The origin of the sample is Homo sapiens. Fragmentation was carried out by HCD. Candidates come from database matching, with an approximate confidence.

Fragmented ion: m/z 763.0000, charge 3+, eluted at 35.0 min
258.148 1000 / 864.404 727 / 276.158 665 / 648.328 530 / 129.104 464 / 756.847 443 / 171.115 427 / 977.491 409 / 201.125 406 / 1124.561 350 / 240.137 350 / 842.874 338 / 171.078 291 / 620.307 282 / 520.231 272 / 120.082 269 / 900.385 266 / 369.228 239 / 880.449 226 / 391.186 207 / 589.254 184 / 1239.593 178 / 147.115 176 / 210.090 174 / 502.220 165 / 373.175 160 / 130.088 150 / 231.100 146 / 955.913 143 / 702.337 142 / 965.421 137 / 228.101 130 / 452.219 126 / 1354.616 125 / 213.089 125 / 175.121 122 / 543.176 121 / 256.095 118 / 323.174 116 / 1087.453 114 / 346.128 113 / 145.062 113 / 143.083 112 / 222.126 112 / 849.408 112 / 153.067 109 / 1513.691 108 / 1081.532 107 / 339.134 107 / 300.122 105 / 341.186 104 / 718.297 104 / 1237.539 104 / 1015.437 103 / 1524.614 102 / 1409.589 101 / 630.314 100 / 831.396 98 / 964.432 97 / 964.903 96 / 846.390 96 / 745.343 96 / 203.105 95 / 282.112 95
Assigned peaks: b3 (258.148) | y7 (864.404) | y2 (276.158) | y5 (648.328) | y1-H2O (129.104) | y13^2+ (756.847) | b2 (171.115) | y8 (977.491) | y9 (1124.561) | b3-H2O (240.137) | y15^2+ (842.874) | y4 (520.231) | imm(F) (120.082) | y16^2+ (900.385) | y3 (391.186) | y10 (1239.593) | y1 (147.115) | y4-H2O (502.220) | y3-H2O (373.175) | y1-NH3 (130.088) | int TE (231.100) | y11 (1354.616) | int TE-H2O (213.089) | y20^2+ (1087.453) | int TED (346.128) | int GS (145.062) | b4-H2O (341.186) | y18^2+ (1015.437) | y5-H2O (630.314) | y17^2+ (964.903) | y7-H2O (846.390) | y6-H2O (745.343) | int TE-CO (203.105)
Best candidate: LGSTEDGDGTDDFLTDKEDEK (0.99)
Mods: none
Elemental formula: C93H143N23O44
Calculated mass: 2285.9659 Da
Error: +5.3 ppm
Cleavages seen: 17 of 20
Protein: Surfeit locus protein 2 (SURF2, Q15527)
Residues: 181-201
Protein's organism: Homo sapiens
Residues the ladder does not order: G7-D8, G9-T10, T15-D16